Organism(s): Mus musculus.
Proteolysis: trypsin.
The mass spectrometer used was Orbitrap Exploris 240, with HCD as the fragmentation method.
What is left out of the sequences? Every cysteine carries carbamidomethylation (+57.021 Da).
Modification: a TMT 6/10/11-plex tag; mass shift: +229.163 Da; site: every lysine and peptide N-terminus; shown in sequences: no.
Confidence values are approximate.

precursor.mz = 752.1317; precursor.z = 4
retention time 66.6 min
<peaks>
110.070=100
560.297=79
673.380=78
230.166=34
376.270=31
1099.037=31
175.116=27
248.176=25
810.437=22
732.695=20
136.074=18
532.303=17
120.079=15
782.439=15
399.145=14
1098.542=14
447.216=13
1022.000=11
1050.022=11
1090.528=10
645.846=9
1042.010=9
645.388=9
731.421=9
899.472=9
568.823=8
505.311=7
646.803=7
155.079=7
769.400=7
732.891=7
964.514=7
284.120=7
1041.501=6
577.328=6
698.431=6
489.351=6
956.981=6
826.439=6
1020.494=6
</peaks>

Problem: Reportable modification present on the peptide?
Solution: The answer is no.

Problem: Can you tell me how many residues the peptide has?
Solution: 21 amino acid residues.

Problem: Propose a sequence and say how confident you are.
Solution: CGIIHPGEDFLCLEGKEFNRR - 99%

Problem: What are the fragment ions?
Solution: 110.070 imm(H), 560.297 b(3)+, 673.380 b(4)+, 230.166 cleaved tag, 1099.037 y(16)++ iso1, 175.116 y(1)+, 810.437 b(5)+, 732.695 y(16)+++, 532.303 a(3)+, 120.079 imm(F), 782.439 a(5)+, 399.145 int(PGED), 1098.542 y(16)++, 447.216 b(2)+, 1050.022 y(15)++, 1042.010 y(15)-NH3++ iso1, 645.388 a(4)+, 899.472 y(12)++, 155.079 int(PG), 769.400 y(10)++, 964.514 b(7)+, 284.120 int(PGE), 1041.501 y(15)-NH3++, 956.981 y(13)++

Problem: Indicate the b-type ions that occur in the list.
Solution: b2, b3, b4, b5 and b7.

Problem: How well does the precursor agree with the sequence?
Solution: The calculated m/z equals 752.1427; accordingly, the error equals -14.6 ppm.

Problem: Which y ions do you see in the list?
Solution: y1, y10, y12, y13, y15 and y16.

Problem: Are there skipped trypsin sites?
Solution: 2, on the C-terminal side of K16 and R20.